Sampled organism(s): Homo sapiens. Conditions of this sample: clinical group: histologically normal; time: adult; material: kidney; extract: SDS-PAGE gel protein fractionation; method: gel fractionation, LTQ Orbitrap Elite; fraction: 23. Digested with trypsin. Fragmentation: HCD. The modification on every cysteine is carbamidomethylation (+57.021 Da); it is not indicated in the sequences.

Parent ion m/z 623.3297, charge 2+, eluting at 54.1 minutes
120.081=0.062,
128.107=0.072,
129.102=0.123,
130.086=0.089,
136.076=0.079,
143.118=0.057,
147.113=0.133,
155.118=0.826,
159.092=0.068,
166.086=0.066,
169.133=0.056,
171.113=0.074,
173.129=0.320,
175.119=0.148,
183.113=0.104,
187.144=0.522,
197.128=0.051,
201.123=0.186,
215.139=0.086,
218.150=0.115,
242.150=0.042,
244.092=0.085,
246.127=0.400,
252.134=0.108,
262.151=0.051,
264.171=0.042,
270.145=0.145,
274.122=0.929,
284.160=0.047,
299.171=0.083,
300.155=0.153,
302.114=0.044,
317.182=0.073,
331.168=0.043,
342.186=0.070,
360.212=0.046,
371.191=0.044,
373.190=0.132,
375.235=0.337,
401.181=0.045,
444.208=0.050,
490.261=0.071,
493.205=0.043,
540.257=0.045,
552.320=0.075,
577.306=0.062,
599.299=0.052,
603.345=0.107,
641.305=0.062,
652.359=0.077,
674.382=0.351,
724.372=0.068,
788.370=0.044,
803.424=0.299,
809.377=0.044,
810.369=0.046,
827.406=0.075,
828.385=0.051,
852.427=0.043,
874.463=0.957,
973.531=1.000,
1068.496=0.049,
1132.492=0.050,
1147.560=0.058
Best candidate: (+42.01)-VMVAEALDISR
Probability correct: 99%
Other candidates: nothing close
Modifications: acetylation on the N-terminus; Formula: C53H92N14O18S; Precursor mass error: +1.1 ppm; Share of listed intensity explained: 35%; Bonds covered: 9 of 10; Protein: Succinate--CoA ligase [GDP-forming] subunit beta, mitochondrial (SUCLG2, Q96I99); Position in protein: 140-150; Precursor neutral mass: 1244.645 Da
Annotated peaks: 175.119 -> y1; 262.151 -> y2; 375.235 -> y3; 490.261 -> y4; 603.345 -> y5; 674.382 -> y6; 803.424 -> y7; 874.463 -> y8; 973.531 -> y9; 300.155 -> internal VAE; 371.191 -> internal VAEA